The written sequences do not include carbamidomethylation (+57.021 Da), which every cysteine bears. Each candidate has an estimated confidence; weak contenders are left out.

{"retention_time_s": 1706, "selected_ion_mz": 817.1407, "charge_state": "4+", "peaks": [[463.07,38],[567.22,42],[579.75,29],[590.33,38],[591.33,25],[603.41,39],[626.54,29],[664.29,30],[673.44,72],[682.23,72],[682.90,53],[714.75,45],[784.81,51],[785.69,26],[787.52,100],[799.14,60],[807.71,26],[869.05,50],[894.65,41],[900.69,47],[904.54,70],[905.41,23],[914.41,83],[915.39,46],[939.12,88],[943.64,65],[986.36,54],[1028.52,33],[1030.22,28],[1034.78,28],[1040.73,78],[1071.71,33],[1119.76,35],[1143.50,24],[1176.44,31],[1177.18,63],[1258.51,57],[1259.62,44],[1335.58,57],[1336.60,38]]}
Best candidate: RGSELHAAAGGPTSAPIYASIDDNPSYEQYK
Reliability: 0.90
Modified residues: none; Calculated mass: 3264.5323 Da; Precursor mass error: +0.4 ppm; Share of listed intensity explained: 55%; Backbone bonds with an ion: 11 of 30; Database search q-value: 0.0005; Protein match: Putative peptidoglycan hydrolase Rv2525c (Rv2525c, I6XEI5); Location: 123-153; Taxon: Mycobacterium tuberculosis; Neutral mass: 3264.534 Da; Residues the ladder does not order: R1-A15, P16-I17, S20-I21, P25-Y27, E28-Q29
Fragment assignments:
- y4, 567.22
- b18 3+, 579.75
- b13 2+ or b19 3+, 603.41
- b20-H2O 3+, 626.54
- b15 2+, 682.23
- b24 3+, 784.81
- b17 2+, 787.52
- b18 2+, 869.05
- b27 3+, 900.69
- b19 2+, 904.54
- y7, 914.41
- y7 iso1, 915.39
- b29 3+, 986.36
- y8, 1028.52
- b30-H2O 3+ or b30-NH3 3+, 1034.78
- b30 3+, 1040.73
- b23 2+, 1119.76
- y9, 1143.50
- b24 2+, 1176.44
- y10, 1258.51
- y10 iso1, 1259.62

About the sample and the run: Organism: Mycobacterium tuberculosis variant bovis BCG. Conditions of this sample: strain: BCG; material: membrane vesicles; extract: SDS-PAGE in-gel tryptic digest. Enzyme: trypsin. Measured on LTQ Orbitrap Velos Pro. Low-resolution MS/MS; allow 0.5 m/z on fragment masses.